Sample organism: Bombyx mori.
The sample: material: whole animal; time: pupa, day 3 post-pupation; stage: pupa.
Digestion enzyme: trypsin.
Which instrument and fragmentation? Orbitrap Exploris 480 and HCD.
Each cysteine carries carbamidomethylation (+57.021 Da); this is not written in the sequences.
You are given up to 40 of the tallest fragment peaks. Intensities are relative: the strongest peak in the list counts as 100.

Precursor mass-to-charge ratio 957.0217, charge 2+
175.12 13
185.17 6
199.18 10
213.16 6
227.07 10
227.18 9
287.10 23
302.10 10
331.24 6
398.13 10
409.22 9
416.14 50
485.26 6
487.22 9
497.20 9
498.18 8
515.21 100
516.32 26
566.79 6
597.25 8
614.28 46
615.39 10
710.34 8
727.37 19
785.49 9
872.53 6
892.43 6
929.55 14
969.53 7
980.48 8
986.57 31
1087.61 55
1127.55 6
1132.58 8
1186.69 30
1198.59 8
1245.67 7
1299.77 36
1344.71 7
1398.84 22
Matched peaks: 185.17: internal VL-CO, 213.16: internal VL, 227.07: b2-H2O, 287.10: internal DGN, 302.10: b3, 331.24: y3, 398.13: b4-H2O, 416.14: b4, 487.22: a5, 497.20: b5-H2O, 498.18: b5-NH3, 515.21: b5, 516.32: y5, 597.25: b6-NH3, 614.28: b6, 615.39: y6, 710.34: b7-NH3, 727.37: b7, 785.49: y8, 872.53: y9, 929.55: y10, 969.53: y11-NH3, 986.57: y11, 1087.61: y12, 1186.69: y13, 1299.77: y14, 1398.84: y15
Match: (ac)-SDGNVVLVTGGSGLVGQAIK 0.99
Molecular formula: C82H141N23O29
Calculated monoisotopic mass: 1912.0266 Da
Precursor error: +1.2 ppm
Matched intensity: 85%
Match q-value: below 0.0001
Source protein: GDP-L-fucose synthase (A0A8R2QY22)
Likely interfering peptide: ILNTERNQYLVLGVGTNWNGDHMAFGVNSVDSFR (4+), giving 175.12: y1, 227.18: b2, 409.22: y3, 980.48: y9, 1127.55: y10, 1132.58: b9, 1198.59: y11, 1245.67: b10